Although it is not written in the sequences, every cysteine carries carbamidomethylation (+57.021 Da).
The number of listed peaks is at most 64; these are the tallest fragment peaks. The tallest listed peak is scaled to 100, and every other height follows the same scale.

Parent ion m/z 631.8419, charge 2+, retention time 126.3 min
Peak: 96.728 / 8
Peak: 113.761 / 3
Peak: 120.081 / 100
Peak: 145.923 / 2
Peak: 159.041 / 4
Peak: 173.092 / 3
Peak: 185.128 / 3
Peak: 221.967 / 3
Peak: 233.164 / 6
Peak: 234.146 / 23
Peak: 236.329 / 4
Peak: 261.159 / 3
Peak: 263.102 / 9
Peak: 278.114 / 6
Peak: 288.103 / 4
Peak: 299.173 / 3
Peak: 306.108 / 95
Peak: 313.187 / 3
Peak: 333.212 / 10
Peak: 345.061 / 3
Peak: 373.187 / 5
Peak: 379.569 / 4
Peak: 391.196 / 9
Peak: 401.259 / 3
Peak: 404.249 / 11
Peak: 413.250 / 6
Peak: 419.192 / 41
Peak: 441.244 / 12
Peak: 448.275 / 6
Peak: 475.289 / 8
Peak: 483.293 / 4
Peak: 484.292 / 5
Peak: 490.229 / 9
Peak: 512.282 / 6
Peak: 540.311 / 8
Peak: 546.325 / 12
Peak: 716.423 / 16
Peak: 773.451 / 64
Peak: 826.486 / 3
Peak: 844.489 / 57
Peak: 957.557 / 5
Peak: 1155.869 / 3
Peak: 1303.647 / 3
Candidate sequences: {"(+43.01)-DFLAGGIAAAVSK": "highly likely"}
Molecular formula: C56H91N15O18
Calculated mass: 1261.6667 Da
Precursor error: +2.1 ppm
Matched intensity: 82%
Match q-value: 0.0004
Protein's organism: Rattus norvegicus
Residues whose order the peaks leave open: G6-I7, S12-K13
Marked peaks: {"120.081": "imm. F", "306.108": "b2", "773.451": "y9", "844.489": "y10", "419.192": "b3", "234.146": "y2", "716.423": "y8", "546.325": "y6", "404.249": "y4", "333.212": "y3", "490.229": "b4", "391.196": "a3", "475.289": "y5", "278.114": "a2", "233.164": "internal-FL-CO", "159.041": "b1", "826.486": "y10-H2O", "261.159": "internal-FL", "313.187": "internal-GIAA", "185.128": "internal-LA", "299.173": "internal-LAGG"}

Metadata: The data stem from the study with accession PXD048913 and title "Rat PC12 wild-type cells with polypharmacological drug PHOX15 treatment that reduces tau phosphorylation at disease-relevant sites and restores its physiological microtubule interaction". The sample originates from Rattus norvegicus. The proteins were cleaved with trypsin. The instrument used was Q Exactive.